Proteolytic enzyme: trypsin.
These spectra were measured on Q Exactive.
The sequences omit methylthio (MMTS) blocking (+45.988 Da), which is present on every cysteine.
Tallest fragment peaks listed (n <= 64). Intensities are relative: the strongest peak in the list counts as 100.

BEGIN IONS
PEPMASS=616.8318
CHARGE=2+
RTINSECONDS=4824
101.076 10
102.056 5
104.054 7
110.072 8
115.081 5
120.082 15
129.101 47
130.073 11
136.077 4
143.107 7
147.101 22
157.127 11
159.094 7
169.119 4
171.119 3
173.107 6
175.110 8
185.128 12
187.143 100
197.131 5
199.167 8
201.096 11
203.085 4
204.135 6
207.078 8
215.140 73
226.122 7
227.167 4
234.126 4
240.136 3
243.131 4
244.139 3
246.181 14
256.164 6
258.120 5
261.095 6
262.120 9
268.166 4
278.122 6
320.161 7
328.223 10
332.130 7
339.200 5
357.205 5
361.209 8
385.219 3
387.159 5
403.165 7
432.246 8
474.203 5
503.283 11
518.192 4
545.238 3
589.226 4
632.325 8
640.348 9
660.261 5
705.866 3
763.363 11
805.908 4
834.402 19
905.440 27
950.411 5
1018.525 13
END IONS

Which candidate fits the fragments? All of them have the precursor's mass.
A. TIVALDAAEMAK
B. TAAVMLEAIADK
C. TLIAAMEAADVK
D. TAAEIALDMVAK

Which one? C, TLIAAMEAADVK.

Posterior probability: 99%
Fragment assignments:
mz,ion
187.143,a2
215.140,b2
129.101,y1-H2O
905.440,y9
834.402,y8
246.181,y2
1018.525,y10
185.128,internal IA
763.363,y7
503.283,y5
328.223,b3
432.246,y4
632.325,y6
361.209,y3
332.130,internal AME
104.054,Imm-M
403.165,internal AAME
256.164,internal IAA
102.056,Imm-E
197.131,b2-H2O
203.085,internal AM